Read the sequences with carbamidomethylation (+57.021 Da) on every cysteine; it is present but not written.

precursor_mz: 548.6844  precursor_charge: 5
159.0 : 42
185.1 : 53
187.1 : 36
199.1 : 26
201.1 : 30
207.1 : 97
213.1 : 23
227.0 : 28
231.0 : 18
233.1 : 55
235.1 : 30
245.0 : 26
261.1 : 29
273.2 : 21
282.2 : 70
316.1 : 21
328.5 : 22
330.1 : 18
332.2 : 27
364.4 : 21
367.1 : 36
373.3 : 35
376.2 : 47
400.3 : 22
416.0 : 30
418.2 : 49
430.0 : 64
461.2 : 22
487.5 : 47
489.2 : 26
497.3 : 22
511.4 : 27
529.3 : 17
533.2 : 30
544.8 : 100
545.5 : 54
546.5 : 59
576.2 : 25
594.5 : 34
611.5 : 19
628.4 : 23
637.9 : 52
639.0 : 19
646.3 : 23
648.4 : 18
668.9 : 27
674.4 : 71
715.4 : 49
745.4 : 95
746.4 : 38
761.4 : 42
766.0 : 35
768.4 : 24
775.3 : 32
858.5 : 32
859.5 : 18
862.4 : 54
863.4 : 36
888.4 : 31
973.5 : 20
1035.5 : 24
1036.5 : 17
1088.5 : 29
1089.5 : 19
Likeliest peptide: K(+8)K(+8)PDYLPYAEDESVDDLAQQK(+8)PR(+10), 0.99
Share of listed intensity explained: 43% | Bonds covered: 16 of 22 | Species: Homo sapiens | Neutral mass: 2738.386 Da | Residues whose order the peaks leave open: P3-Y5, P7-Y8, A9-E10, D16-L17
Matched peaks:
- 185.1: y1 +R(+10)
- 282.2: y2 +P
- 418.2: y3 +K(+8)
- 546.5: y4 +Q
- 674.4: y5 +Q
- 745.4: y6 +A
- 373.3: y6++
- 973.5: y8 +DL
- 487.5: y8++
- 1088.5: y9 +D
- 594.5: y10++ +V
- 637.9: y11++ +S
- 273.2: b2 +K(+8)K(+8)
- 648.4: b5 +PDY
- 761.4: b6 +L
- 511.4: b8++ +PY
- 611.5: b10++ +AE
- 668.9: b11++ +D
- 489.2: b12+++ +E
- 400.3: y3-H2O
- 529.3: y4-NH3
- 430.0: b7++ or y7++
- 858.5: y7 or b7
- 746.4: y6 M+1
- 1089.5: y9 M+1

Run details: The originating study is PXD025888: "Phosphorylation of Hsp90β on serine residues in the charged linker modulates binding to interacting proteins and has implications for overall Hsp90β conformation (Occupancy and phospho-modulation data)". Source species: Homo sapiens. Data acquired on Orbitrap Fusion. MS2 resolution: low (0.5 m/z tolerance).